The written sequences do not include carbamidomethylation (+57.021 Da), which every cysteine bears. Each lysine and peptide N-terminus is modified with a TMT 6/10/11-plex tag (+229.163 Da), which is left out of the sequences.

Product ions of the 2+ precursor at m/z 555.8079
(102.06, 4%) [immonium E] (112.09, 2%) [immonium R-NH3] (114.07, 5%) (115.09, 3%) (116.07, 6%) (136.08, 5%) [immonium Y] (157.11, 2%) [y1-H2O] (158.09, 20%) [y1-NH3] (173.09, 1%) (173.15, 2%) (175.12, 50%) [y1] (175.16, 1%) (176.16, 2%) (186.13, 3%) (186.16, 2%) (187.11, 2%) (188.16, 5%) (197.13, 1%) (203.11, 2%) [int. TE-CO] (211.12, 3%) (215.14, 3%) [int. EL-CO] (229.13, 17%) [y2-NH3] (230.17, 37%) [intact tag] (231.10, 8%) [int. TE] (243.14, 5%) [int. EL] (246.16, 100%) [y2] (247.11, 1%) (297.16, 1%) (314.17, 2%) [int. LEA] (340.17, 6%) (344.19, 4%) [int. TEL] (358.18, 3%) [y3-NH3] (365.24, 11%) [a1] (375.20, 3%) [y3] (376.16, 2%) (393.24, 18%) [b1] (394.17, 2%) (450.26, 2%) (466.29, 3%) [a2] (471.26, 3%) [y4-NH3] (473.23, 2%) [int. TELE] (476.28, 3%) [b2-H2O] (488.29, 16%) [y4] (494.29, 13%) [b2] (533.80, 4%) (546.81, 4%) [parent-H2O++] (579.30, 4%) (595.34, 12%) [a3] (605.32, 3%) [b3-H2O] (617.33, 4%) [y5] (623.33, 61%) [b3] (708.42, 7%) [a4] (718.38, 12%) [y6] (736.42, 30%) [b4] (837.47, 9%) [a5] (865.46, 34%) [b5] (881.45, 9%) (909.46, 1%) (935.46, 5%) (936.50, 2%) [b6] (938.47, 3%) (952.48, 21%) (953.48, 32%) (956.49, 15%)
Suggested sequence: YTELEAR
P(correct): 99%
Also possible: none found
Chemical formula: C46[13C]4H80N11[15N]O16; Theoretical neutral mass: 1109.5920 Da; Mass error: +8.3 ppm; Cleavages seen: 6 of 6; From protein: Citrate synthase (Dhaf_0903, B8FY79); Location: 228-234; Measured neutral mass: 1109.601 Da

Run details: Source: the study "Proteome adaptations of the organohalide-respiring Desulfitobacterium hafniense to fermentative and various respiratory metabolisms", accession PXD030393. Sample species: Desulfitobacterium hafniense DCB-2. Experimental condition: strain: DCB-2; material: cells; extract: OFF-Gel peptide fraction; fraction: 02. Protease for the digest: trypsin. Recorded with HCD fragmentation (instrument: Orbitrap Fusion Lumos).